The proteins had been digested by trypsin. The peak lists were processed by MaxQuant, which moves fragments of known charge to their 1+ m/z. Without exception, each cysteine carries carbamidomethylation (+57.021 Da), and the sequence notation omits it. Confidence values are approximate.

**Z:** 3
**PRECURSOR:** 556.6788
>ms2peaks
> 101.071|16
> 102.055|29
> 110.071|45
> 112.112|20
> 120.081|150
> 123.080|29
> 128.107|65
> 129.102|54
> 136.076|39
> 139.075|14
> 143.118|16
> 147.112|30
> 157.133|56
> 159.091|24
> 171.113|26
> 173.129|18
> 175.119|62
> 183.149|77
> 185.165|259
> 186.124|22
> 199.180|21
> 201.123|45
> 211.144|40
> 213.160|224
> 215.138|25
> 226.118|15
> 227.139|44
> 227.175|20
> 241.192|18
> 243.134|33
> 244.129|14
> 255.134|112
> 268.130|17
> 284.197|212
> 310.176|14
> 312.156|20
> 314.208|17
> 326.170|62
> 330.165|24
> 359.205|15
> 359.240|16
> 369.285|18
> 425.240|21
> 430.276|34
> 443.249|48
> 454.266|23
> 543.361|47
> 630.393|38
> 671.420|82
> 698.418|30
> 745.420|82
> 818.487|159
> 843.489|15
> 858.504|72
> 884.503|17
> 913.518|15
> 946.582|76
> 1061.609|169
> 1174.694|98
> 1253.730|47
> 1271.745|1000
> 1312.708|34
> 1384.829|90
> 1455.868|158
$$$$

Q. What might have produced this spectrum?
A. LVALPLDKFQIALAR [99%]

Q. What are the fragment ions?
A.
- y11, 1271.745
- a2, 185.165
- b2, 213.160
- b3, 284.197
- y9, 1061.609
- y7, 818.487
- y13, 1455.868
- F immonium, 120.081
- y10, 1174.694
- y12, 1384.829
- y6, 671.420
- int. LP-CO, 183.149
- y8, 946.582
- y1, 175.119
- int. PLD, 326.170
- y11-H2O, 1253.730
- y5, 543.361
- int. LP, 211.144
- y4, 430.276
- int. VA, 171.113
- int. PLDK, 454.266
- int. VA-CO, 143.118
- Q immonium, 101.071
- y3, 359.240
- int. DK, 244.129

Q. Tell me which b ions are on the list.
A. b2 and b3.

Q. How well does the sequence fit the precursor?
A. Taking 556.6784 as the calculated m/z, the error equals +0.7 ppm.

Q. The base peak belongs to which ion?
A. m/z 1271.745 corresponds to y11, i.e. the last 11 residues (PLDKFQIALAR), charge 1+.